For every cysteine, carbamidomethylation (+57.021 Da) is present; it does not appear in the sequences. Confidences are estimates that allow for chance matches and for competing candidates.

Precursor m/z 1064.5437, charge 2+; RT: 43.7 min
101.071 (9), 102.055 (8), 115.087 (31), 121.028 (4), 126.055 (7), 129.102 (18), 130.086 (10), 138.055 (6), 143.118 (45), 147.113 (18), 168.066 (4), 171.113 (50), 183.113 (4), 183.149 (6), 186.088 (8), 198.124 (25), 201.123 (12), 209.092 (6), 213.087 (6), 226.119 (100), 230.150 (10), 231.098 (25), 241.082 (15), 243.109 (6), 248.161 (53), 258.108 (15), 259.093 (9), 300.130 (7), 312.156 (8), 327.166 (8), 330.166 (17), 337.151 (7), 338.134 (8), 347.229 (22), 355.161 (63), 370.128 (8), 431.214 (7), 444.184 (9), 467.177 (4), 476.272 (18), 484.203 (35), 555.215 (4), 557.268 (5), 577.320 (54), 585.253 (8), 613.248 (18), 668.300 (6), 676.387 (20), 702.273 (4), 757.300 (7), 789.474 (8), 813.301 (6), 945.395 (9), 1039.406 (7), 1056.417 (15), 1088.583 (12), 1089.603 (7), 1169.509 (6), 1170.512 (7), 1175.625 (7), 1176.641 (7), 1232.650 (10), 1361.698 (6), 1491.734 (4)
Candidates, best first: {"AVLPQEEEGSGGGQLVTEVTK": "near certain, 99%"}
Molecular formula: C90H150N24O35; Error: +1.6 ppm; Backbone bonds with an ion: 11 of 20; Protein's organism: Homo sapiens
Fragment annotation: 147.11 = y1; 248.16 = y2; 347.23 = y3; 476.27 = y4; 577.32 = y5; 676.39 = y6; 789.47 = y7; 1175.63 = y12; 1232.65 = y13; 1361.70 = y14; 171.11 = b2; 129.10 = y1-18; 130.09 = y1-17; 230.15 = y2-18; 143.12 = a2; 243.11 = internal GGQ; 300.13 = internal GGGQ; 312.16 = internal VTE-18; 330.17 = internal VTE; 337.15 = internal PQE-18; 355.16 = internal PQE; 431.21 = internal TEVT; 484.20 = internal PQEE; 613.25 = internal PQEEE; 101.07 = immonium Q; 102.06 = immonium E

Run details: Material from Homo sapiens was analysed. The sample: material: urine. Peptides were generated by digestion with trypsin. The peptide ions were fragmented by HCD.